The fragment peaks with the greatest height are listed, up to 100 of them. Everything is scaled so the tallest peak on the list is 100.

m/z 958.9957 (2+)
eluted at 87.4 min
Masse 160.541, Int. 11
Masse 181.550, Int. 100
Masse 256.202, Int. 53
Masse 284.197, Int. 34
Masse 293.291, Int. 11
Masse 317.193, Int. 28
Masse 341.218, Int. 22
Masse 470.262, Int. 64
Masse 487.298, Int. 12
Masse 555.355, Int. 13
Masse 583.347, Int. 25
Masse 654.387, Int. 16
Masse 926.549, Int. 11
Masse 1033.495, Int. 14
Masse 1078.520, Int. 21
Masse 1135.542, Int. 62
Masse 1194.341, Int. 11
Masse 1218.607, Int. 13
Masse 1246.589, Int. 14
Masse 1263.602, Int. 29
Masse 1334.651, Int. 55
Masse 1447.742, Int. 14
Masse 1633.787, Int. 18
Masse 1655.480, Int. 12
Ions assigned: {"317.193": "y3 +AAR", "487.298": "y5 +GI", "1078.520": "y10", "1135.542": "y11 +G", "1263.602": "y12 +Q", "1334.651": "y13 +A", "1447.742": "y14 +I", "1633.787": "y16 +GE", "284.197": "b2 +(+57.02)-LL", "341.218": "b3 +G", "470.262": "b4 +E", "583.347": "b5 +I", "654.387": "b6 +A", "1246.589": "y12-NH3", "256.202": "a2"}
Peptide call: (+57.02)-LLGEIAQGNENYAGIAAR
Conf.: 0.70
Other candidates: none in contention
Measured neutral mass: 1915.977 Da

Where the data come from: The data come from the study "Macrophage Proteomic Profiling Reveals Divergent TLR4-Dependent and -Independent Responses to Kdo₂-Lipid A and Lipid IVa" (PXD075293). The sample under study is from Mus musculus. Sample conditions: strain: immortalized bone-marrow-derived macrophages (iBMDM); material: cells; genotype: wild type; treatment: Pam3CSK4 priming then transfected Kdo2-lipid A (double stimulation); time: 6 h priming then 24 h transfection. Proteins were subjected to digestion with trypsin. Spectra were recorded on LTQ Orbitrap Elite using HCD fragmentation.